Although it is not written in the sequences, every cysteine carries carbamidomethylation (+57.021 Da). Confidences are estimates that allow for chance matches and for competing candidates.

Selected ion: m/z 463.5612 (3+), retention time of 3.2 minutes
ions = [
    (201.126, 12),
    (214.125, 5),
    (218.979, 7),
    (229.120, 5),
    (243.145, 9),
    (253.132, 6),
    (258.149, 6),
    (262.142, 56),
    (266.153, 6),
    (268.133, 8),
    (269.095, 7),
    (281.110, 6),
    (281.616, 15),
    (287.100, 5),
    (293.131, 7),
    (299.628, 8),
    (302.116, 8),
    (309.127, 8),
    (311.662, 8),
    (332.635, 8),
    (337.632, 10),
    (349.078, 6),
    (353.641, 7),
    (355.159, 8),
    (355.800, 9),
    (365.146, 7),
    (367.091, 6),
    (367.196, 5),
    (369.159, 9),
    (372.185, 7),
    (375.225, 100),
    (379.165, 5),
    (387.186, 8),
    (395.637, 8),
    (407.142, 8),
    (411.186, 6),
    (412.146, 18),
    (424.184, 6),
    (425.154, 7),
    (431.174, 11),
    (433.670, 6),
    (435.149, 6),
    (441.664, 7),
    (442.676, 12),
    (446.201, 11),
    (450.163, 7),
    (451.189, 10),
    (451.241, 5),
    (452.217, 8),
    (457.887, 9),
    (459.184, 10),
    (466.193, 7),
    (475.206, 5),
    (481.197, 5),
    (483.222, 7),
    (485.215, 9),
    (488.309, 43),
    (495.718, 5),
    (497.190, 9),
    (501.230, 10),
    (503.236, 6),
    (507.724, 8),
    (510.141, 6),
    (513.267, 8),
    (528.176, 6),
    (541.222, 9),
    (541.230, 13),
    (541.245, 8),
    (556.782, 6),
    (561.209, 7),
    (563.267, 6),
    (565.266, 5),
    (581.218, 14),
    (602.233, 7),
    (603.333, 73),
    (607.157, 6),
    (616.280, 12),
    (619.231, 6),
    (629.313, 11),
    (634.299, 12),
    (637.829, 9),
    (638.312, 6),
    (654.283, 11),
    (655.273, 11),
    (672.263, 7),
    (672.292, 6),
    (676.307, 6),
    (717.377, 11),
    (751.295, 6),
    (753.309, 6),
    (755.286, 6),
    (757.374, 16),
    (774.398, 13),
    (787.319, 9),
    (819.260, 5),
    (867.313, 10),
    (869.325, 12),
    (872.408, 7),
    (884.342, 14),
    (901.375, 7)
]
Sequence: NKEENGNDLIDK, probability 0.99
Elemental formula: C56H93N17O24
Calculated monoisotopic mass: 1387.6579 Da
Precursor mass error: +2.8 ppm
Explained intensity: 45%
Cleavages seen: 9 of 11
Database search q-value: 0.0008
Taxon: Acetivibrio thermocellus
Precursor neutral mass: 1387.662 Da
Stretches of unproven order: N1-K2, D11-K12
Fragment assignments: 229.120: int. DL; 243.145: b2; 262.142: y2; 287.100: int. GND; 299.628: b5-NH3 2+; 355.159: b3-NH3; 372.185: b3; 375.225: y3; 387.186: int. KEE; 442.676: b8-NH3 2+; 451.189: b8 2+; 457.887: parent-NH3 3+; 483.222: b4-H2O; 488.309: y4; 501.230: b4; 507.724: b9 2+; 603.333: y5; 654.283: b6-H2O; 655.273: b6-NH3; 672.292: b6; 717.377: y6; 757.374: y7-NH3; 774.398: y7; 884.342: b8-NH3; 901.375: b8

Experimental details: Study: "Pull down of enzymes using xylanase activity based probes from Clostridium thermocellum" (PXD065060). Taxonomy: Acetivibrio thermocellus DSM 2360. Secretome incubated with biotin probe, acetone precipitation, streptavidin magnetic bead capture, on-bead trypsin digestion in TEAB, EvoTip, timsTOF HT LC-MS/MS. Experimental condition: strain: DSM 2360; material: secretome; medium: MTC medium with cellobiose. Protein digestion was performed with trypsin. The peptides were measured on timsTOF HT.